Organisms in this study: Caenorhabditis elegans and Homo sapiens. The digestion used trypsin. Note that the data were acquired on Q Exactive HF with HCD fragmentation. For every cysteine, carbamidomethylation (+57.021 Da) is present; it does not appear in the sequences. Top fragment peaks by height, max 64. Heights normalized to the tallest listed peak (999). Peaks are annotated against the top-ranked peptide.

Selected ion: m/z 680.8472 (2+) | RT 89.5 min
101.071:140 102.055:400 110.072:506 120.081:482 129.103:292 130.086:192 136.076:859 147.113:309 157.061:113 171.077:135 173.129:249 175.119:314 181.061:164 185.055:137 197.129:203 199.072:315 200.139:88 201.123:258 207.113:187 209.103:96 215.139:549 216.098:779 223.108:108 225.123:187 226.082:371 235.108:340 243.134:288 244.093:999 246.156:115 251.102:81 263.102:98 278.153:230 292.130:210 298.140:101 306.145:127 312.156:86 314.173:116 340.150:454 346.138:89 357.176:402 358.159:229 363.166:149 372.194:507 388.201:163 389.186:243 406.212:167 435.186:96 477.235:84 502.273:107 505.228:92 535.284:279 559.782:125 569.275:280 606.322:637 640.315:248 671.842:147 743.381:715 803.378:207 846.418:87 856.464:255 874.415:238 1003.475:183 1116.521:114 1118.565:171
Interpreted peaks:
  175.119 y1
  535.284 y5
  606.322 y6
  743.381 y7
  372.194 y7++
  856.464 y8
  502.273 y9++
  1118.565 y10
  559.782 y10++
  243.134 b2
  358.159 b3
  505.228 b4
  225.123 b2-H2O
  340.150 b3-H2O
  102.055 a1
  215.139 a2
  477.235 a4
  671.842 prec-H2O++
  110.072 Imm-H
  120.081 Imm-F
Plausible peptides:
1. EIDFLHASSVSR | 99%
Calculated monoisotopic mass: 1359.6783 Da; Error: +1.2 ppm; Bond coverage: 7 of 11; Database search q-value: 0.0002; From protein: Serpin domain-containing protein (srp-7, A9Z1L1); Protein positions: 198-209; Species: Caenorhabditis elegans; Precursor neutral mass: 1359.680 Da
Further peaks fit a co-eluting peptide: NELEAYAYQMK [z=2] - y1 147.113, b2 244.093, y2 278.153, b3 357.176, y3 406.212, y4 569.275, y5 640.315, y6 803.378, y7 874.415